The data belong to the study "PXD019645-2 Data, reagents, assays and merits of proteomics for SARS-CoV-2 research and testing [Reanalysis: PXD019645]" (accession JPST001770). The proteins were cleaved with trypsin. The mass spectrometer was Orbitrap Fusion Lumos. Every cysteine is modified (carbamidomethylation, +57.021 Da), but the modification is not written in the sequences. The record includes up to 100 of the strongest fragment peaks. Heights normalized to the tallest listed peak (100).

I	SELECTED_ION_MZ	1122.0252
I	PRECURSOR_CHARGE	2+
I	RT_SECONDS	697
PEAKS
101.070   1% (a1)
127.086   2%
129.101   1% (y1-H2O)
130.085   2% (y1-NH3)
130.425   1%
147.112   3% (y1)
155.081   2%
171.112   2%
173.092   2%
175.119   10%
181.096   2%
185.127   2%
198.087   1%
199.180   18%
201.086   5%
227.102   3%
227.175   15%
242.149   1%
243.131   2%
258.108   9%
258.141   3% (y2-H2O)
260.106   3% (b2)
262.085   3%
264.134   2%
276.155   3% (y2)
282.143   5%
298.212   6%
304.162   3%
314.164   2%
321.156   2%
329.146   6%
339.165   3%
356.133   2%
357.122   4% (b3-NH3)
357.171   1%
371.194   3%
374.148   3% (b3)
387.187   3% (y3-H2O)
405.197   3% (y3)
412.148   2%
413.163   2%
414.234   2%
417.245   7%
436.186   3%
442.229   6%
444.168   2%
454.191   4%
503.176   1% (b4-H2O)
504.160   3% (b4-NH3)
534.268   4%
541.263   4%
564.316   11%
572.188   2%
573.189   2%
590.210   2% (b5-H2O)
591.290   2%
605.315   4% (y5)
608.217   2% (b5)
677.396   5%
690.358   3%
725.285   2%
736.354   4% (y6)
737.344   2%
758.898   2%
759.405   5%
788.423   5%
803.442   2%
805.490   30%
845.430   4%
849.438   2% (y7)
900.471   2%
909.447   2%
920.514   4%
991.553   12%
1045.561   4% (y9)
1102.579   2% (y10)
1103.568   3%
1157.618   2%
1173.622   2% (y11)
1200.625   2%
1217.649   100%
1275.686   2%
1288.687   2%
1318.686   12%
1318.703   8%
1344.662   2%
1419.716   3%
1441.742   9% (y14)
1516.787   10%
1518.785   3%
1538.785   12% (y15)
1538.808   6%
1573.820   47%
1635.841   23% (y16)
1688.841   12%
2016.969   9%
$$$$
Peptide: QMNM(+15.99)SPPPGNAGPVIMSIEEK (prob. 99%)
PTMs: oxidation on M4
Elemental formula: C94H155N25O32S3
Mass error: -3.3 ppm
Matched intensity: 18%
Bonds covered: 14 of 20
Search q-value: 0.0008
Observed mass: 2242.036 Da